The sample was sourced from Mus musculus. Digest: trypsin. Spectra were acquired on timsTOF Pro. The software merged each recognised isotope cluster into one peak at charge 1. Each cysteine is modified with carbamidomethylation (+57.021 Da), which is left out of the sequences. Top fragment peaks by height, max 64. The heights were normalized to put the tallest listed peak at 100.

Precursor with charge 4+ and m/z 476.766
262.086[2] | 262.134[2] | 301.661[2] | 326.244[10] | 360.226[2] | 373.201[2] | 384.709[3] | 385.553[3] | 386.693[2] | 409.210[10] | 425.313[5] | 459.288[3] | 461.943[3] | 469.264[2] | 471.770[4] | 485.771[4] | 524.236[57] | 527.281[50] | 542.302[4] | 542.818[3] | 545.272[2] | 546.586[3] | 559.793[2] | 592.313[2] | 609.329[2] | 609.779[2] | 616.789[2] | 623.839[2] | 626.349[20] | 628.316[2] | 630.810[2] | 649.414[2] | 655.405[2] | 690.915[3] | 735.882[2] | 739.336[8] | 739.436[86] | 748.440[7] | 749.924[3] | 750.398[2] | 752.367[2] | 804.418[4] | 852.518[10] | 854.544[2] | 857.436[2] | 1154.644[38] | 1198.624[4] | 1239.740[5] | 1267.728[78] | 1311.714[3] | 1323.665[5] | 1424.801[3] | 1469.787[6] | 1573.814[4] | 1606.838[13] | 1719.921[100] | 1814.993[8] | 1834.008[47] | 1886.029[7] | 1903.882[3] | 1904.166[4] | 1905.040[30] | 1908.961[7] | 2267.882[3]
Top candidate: ALIHK[+86.0368]HRPDLIDFDK (prob. 0.90)
Modifications: hydroxyisobutyrylation on K5 | Chemical formula: C87H138N24O24 | Explained intensity: 46% | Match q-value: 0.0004 | Observed mass: 1903.035 Da | Peptide ends: one end was not made by the enzyme | Stretches of unproven order: A1-L2, R7-D9, F13-K15
Ions assigned:
mz,ion
385.55,b9+++
409.21,y3
524.24,y4
559.79,y9++
628.32,y10++
649.41,b5
690.92,b11++
750.40,y6
1154.64,b9
1239.74,a10
1267.73,b10
1469.79,y11
1606.84,y12
1719.92,y13
1814.99,y14-H2O